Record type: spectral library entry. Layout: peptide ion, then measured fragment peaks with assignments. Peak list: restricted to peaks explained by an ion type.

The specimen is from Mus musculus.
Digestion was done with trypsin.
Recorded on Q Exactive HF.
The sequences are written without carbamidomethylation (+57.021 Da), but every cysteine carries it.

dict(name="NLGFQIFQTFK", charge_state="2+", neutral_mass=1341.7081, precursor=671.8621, data=[(101.071, 102, "imm Q"), (120.081, 364, "imm F"), (129.102, 92, "y1-H2O"), (130.086, 63, "y1-NH3"), (147.113, 145, "y1"), (177.102, 66, "GF-CO internal"), (200.139, 999, "a2"), (205.097, 58, "GF internal"), (211.108, 120, "b2-NH3"), (212.103, 28, "QT-H2O internal"), (228.134, 562, "b2"), (230.114, 65, "QT internal"), (242.150, 21, "QI internal"), (268.129, 76, "b3-NH3"), (276.133, 146, "FQ internal"), (285.155, 221, "b3"), (294.179, 91, "y2"), (333.155, 159, "GFQ internal"), (359.171, 65, "FQT-H2O internal"), (377.182, 55, "FQT internal"), (389.220, 79, "FQI internal"), (395.229, 188, "y3"), (446.239, 109, "LGFQ internal"), (447.251, 18, "y7-H2O++"), (505.276, 80, "y4-H2O"), (506.257, 86, "y4-NH3"), (523.290, 107, "y4"), (652.336, 18, "y5-H2O"), (783.441, 237, "y6"), (893.487, 27, "y7-H2O"), (894.471, 152, "y7-NH3"), (911.503, 125, "y7"), (1058.577, 111, "y8"), (1097.567, 25, "y9-H2O"), (1098.561, 45, "y9-NH3"), (1115.594, 419, "y9")])
How sure: 99%